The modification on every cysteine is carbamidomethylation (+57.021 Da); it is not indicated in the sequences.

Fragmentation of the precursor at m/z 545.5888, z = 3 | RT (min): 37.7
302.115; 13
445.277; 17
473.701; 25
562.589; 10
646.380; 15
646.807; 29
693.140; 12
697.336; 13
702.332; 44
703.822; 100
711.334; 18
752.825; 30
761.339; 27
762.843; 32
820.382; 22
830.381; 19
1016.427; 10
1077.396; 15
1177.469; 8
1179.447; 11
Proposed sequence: IDDWEMREDVQAK (fairly confident, 90%)
Elemental formula: C69H107N19O25S | Precursor mass error: +2.4 ppm | Matched intensity: 45% | Bond coverage: 4 of 12 | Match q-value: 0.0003 | Protein match: Enoyl-[acyl-carrier-protein] reductase [NADH] (fabV, A5FE91) | Position in protein: 331-343 | Species: Flavobacterium johnsoniae | Order not fixed by the main ion series: D3-R7, E8-D9, V10-K13
Explained peaks: 445.28 -> y4, 703.82 -> y11 2+, 761.34 -> y12 2+, 473.70 -> b7 2+, 752.83 -> y12-NH3 2+, 302.12 -> int. DW

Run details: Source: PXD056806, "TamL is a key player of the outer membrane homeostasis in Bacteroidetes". Sample source (organism): Flavobacterium johnsoniae. Proteolysis was carried out with trypsin. These spectra were measured on timsTOF Pro.